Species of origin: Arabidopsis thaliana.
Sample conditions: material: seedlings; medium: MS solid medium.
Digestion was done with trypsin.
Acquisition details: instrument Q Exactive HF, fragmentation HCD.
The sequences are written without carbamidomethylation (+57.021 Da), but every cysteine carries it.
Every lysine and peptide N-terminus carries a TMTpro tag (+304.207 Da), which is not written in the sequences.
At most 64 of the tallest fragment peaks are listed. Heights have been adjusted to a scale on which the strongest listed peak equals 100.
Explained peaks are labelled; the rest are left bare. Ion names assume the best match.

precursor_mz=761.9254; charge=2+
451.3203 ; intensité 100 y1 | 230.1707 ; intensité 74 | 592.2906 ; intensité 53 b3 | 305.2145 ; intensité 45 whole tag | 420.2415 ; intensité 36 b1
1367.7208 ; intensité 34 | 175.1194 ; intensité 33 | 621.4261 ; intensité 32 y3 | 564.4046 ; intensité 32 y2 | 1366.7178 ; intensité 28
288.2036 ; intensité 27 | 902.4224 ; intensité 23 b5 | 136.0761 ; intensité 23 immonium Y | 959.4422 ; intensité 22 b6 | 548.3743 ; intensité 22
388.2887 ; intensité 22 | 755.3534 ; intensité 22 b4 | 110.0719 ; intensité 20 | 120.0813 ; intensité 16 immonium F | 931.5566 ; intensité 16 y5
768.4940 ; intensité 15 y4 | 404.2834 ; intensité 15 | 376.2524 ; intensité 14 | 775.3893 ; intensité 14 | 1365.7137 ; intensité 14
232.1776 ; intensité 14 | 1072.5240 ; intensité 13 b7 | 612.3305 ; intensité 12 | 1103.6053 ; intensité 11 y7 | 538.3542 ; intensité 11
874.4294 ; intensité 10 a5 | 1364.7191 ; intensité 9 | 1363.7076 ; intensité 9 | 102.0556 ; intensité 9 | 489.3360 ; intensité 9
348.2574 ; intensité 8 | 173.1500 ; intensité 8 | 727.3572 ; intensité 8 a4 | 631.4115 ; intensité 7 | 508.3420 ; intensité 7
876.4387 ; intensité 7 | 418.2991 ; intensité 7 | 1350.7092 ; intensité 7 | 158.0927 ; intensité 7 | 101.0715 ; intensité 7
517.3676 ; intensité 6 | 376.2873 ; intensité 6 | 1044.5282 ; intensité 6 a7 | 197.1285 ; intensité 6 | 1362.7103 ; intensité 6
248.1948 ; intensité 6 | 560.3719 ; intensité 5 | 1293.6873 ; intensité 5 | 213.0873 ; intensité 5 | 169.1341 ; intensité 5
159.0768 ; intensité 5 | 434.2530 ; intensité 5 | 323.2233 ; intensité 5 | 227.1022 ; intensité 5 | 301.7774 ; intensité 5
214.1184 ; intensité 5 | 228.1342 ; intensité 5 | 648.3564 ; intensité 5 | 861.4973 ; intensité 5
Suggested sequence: DGDYFGLK (firm)
PTMs: only the fixed ones; Bond coverage: 6 of 7; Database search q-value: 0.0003